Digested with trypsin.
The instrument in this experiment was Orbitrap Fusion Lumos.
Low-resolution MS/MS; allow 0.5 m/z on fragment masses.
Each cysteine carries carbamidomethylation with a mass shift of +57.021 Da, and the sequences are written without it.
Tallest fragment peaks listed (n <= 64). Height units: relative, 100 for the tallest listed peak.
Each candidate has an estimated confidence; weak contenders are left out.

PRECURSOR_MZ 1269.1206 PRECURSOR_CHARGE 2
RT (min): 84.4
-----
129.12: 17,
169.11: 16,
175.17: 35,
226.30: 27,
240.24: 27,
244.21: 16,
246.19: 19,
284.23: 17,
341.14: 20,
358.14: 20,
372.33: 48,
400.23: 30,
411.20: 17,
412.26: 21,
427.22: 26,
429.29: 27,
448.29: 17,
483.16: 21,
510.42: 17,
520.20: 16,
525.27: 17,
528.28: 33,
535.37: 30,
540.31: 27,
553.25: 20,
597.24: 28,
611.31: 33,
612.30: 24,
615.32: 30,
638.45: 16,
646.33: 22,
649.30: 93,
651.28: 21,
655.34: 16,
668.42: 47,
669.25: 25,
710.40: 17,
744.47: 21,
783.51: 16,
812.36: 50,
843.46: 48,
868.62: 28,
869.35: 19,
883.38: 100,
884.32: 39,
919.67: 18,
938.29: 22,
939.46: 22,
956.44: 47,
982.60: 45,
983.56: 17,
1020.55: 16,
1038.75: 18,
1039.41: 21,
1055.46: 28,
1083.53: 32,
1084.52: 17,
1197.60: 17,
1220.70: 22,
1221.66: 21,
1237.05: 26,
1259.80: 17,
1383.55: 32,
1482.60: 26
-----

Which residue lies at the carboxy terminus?
Lysine (K)

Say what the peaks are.
| m/z | ion |
|---|---|
| 246.19 | y2 +VK |
| 448.29 | y4 +SD |
| 535.37 | y5 +S |
| 649.30 | y6 +N |
| 812.36 | y7 +Y |
| 883.38 | y8 +A |
| 982.60 | y9 +V |
| 1083.53 | y10 +T |
| 1197.60 | y11 +N |
| 1383.55 | y13 +DA |
| 1482.60 | y14 +V |
| 400.23 | b4 |
| 528.28 | b5 +Q |
| 615.32 | b6 +S |
| 843.46 | b8 +ID |
| 956.44 | b9 +L |
| 1055.46 | b10 +V |
| 129.12 | y1-H2O |
| 597.24 | b6-H2O |
| 710.40 | b7-H2O |
| 884.32 | y8+i |
| 983.56 | y9+i |
| 1084.52 | y10+i |

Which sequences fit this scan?
VANDQSIDLVVDANTVAYNSSDVK
Confidence: 0.99